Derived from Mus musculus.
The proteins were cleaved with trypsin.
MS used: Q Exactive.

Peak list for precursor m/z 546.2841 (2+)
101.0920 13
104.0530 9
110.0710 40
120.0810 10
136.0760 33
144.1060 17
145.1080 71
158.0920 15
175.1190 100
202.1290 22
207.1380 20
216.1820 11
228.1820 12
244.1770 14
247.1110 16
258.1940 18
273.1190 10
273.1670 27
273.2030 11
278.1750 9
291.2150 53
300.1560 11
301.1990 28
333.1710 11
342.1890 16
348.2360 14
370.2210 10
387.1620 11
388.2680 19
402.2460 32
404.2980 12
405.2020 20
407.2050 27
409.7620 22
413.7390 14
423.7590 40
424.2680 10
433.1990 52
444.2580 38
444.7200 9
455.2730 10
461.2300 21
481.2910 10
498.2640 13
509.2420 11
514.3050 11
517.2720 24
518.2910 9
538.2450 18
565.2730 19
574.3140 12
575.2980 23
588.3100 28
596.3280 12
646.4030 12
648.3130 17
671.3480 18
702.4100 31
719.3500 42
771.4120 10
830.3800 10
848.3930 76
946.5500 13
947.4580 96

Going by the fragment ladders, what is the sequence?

For the precursor at m/z 546.2841 in charge state 2+, the neutral mass is 1090.554 Da.

y ions: C-terminus first, starting mass water plus a proton (19.018):
y1 175.1190: +156.1012 = R
y ion 517.2720: +342.1530 = a gap, left open
y ion 648.3130: +131.0410 = M
y ion 719.3500: +71.0370 = A
y ion 848.3930: +129.0430 = E
Intact peptide (MH+) less the final y ion: 243.17 = V with the terminal +144.10

b series from the N-terminal end, starting value H+ (1.007):
b1 244.1770: +243.1697 = V with the terminal +144.10
b3 444.2580: +200.0810 = tentatively A + E, order unknown
b4 575.2980: +131.0400 = M

Reading, N- to C-terminus: (itraq4)-VEAM[342.1530 Da]R (unresolved stretches are given as masses).

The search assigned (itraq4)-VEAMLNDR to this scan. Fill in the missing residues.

- LND: calculated 342.154, observed 342.1530
Its calculated mass is 1090.556 Da, and the precursor gives 1090.554.

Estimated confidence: high
Peak assignments:
104.0530  M immonium
145.1080  cleaved tag
158.0920  y1-NH3
175.1190  y1
216.1820  a1
244.1770  b1
273.1190  y2-NH3
387.1620  y3-NH3
444.2580  b3
517.2720  y4
575.2980  b4
648.3130  y5
719.3500  y6
830.3800  y7-H2O
848.3930  y7